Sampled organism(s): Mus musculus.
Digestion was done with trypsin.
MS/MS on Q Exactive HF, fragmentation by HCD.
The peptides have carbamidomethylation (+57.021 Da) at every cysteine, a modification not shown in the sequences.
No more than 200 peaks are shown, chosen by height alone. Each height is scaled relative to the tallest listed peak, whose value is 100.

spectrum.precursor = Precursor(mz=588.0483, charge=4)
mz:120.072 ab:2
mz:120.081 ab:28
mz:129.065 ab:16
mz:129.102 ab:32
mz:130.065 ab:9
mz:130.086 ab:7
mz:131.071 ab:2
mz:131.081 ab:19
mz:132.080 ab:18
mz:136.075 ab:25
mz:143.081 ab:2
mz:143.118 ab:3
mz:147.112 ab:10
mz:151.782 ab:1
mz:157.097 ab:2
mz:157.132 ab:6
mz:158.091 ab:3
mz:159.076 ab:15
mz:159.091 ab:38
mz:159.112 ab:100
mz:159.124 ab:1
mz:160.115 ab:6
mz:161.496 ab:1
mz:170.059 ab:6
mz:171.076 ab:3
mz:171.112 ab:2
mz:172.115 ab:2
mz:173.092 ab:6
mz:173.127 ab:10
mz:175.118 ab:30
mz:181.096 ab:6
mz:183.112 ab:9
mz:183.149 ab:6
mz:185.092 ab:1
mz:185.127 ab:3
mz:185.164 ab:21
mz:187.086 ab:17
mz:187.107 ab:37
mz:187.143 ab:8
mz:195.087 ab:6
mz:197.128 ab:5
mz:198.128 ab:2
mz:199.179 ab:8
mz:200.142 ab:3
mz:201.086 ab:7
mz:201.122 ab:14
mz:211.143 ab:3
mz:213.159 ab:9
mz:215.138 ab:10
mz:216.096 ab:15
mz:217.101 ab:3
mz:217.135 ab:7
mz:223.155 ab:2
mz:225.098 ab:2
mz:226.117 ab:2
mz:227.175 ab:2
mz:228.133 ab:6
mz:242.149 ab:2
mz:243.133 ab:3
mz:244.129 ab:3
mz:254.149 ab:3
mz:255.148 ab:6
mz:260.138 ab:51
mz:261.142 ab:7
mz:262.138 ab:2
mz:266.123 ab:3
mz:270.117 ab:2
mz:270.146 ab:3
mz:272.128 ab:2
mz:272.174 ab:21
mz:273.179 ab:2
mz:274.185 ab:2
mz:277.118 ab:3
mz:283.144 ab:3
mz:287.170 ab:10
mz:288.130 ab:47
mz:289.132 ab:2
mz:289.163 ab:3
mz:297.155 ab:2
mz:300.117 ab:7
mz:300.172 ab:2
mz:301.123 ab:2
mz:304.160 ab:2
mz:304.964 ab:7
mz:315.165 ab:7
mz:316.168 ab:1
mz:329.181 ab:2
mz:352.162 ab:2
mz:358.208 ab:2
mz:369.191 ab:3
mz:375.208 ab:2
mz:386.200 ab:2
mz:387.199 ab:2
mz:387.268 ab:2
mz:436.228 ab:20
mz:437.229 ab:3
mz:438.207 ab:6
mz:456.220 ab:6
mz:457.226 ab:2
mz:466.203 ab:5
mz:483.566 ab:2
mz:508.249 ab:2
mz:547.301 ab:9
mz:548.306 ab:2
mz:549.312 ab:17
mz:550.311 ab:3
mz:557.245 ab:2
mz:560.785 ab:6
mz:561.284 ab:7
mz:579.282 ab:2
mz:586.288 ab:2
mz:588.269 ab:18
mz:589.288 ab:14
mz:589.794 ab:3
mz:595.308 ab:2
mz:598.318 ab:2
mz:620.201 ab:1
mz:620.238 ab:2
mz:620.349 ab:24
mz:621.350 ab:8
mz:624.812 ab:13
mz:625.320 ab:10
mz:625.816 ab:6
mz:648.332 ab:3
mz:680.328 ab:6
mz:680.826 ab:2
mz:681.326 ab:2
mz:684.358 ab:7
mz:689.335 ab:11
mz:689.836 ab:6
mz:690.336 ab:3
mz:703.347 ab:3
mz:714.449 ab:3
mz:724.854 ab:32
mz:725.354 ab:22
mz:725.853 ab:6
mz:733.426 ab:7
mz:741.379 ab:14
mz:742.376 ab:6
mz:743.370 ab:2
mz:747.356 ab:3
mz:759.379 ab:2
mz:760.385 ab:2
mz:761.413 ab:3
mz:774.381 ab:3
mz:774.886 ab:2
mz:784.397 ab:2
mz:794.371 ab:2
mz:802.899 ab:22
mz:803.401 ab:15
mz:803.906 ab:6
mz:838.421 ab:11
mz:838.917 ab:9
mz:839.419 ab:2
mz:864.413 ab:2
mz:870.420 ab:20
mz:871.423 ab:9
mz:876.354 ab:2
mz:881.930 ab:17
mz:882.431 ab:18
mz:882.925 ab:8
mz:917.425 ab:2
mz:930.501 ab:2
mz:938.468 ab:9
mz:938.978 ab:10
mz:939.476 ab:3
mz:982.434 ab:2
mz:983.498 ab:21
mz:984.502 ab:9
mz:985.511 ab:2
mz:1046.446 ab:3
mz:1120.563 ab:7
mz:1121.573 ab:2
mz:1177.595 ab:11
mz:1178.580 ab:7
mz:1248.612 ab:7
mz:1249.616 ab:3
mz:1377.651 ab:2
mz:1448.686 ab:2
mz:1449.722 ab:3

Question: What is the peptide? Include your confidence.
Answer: {"SVTWISAGVAEAGHLEGHCLVR": "99%"}

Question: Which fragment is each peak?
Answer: [(158.09, "y_1-NH3"), (159.09, "Imm-W"), (159.11, "a_2"), (160.12, "a_2 iso1"), (175.12, "y_1"), (187.11, "b_2"), (216.10, "internal SAG"), (217.10, "internal SAG iso1"), (228.13, "internal AGV"), (266.12, "internal AGH"), (270.15, "b_3-H2O"), (274.19, "y_2"), (315.17, "internal SAGV"), (316.17, "internal SAGV iso1"), (329.18, "internal ISAG"), (369.19, "internal VTW-H2O"), (387.20, "internal VTW"), (387.27, "y_3"), (456.22, "b_4-H2O"), (457.23, "b_4-H2O iso1"), (483.57, "y_13+++"), (547.30, "y_4"), (548.31, "y_4 iso1"), (560.79, "y_9++"), (561.28, "y_9++ iso1"), (624.81, "y_11++"), (680.33, "y_12-H2O++"), (680.83, "y_12-H2O++ iso1"), (681.33, "y_12-H2O++ iso2"), (684.36, "y_5"), (689.34, "y_12++"), (689.84, "y_12++ iso1"), (690.34, "y_12++ iso2"), (724.85, "y_13++"), (725.35, "y_13++ iso1"), (725.85, "y_13++ iso2"), (741.38, "y_6"), (742.38, "y_6 iso1"), (774.38, "y_14++"), (774.89, "y_14++ iso1"), (784.40, "b_8-H2O"), (802.90, "y_15++"), (803.40, "y_15++ iso1"), (803.91, "y_15++ iso2"), (838.42, "y_16++"), (838.92, "y_16++ iso1"), (839.42, "y_16++ iso2"), (870.42, "y_7"), (871.42, "y_7 iso1"), (881.93, "y_17++"), (882.43, "y_17++ iso1"), (882.93, "y_17++ iso2"), (938.47, "y_18++"), (938.98, "y_18++ iso1"), (939.48, "y_18++ iso2"), (983.50, "y_8"), (984.50, "y_8 iso1"), (985.51, "y_8 iso2"), (1120.56, "y_9"), (1121.57, "y_9 iso1"), (1177.60, "y_10"), (1248.61, "y_11"), (1249.62, "y_11 iso1"), (1377.65, "y_12"), (1448.69, "y_13")]

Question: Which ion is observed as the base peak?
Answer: Ion a_2 is the peak at m/z 159.112: the first 2 residues (SV), charge 1+, minus CO.

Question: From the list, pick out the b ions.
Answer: b2.

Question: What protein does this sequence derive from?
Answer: F-box only protein 22 (Fbxo22, Q78JE5), residues 64 to 85.

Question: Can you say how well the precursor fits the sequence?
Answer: The deviation from the calculated m/z of 588.0497 is -2.3 ppm.